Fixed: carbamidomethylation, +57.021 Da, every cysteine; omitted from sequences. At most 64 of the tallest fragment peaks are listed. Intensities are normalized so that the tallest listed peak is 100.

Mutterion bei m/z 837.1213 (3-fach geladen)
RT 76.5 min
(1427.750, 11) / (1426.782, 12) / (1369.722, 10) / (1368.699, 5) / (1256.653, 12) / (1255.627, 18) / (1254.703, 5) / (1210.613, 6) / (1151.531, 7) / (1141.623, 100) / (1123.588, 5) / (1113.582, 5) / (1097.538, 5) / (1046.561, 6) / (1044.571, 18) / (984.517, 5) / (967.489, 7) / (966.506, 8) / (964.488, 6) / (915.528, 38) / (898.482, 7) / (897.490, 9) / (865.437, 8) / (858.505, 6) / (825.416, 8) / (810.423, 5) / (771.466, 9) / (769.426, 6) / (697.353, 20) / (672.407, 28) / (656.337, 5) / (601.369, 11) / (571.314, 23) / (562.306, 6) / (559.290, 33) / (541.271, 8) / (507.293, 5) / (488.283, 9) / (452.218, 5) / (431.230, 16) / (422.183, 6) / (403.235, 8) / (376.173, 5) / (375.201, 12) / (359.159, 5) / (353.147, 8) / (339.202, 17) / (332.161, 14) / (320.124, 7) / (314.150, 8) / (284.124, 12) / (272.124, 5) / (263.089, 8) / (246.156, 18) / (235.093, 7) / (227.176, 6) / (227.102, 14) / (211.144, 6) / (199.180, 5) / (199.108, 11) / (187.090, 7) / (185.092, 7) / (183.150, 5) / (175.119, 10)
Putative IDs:
1. PSFVQPLQSVGDLPEGSVALLEAR - confident, 99%
PTMs: none
Calculated monoisotopic mass: 2508.3224 Da
Share of listed intensity explained: 75%
Backbone bonds with an ion: 21 of 23
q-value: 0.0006
Peak assignments: 175.12 [y1] | 183.15 [int(PL-CO)] | 185.09 [b2] | 199.11 [int(PE-CO)] | 199.18 [int(LL-CO)] | 211.14 [int(PL)] | 227.10 [int(PE)] | 227.18 [int(LL)] | 246.16 [y2] | 272.12 [int(VGD)] | 284.12 [int(PEG)] | 314.15 [b3-H2O] | 332.16 [b3] | 339.20 [int(QPL)] | 359.16 [int(SVGD)] | 375.20 [y3] | 403.24 [a4] | 431.23 [b4] | 488.28 [y4] | 541.27 [b5-H2O] | 559.29 [b5] | 562.31 [y11-H2O++] | 571.31 [y11++] | 601.37 [y5] | 656.34 [b6] | 672.41 [y6] | 769.43 [b7] | 771.47 [y7] | 858.51 [y8] | 897.49 [b8] | 915.53 [y9] | 966.51 [b9-H2O] | 967.49 [b9-NH3] | 984.52 [b9] | 1044.57 [y10] | 1123.59 [b11-NH3] | 1141.62 [y11] | 1254.70 [y12] | 1255.63 [b12] | 1369.72 [y13]

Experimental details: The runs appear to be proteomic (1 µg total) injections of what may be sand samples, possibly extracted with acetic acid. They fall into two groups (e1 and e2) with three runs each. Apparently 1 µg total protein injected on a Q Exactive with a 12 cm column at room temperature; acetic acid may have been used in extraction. Proteolysis: trypsin. Precursor fragmentation: HCD.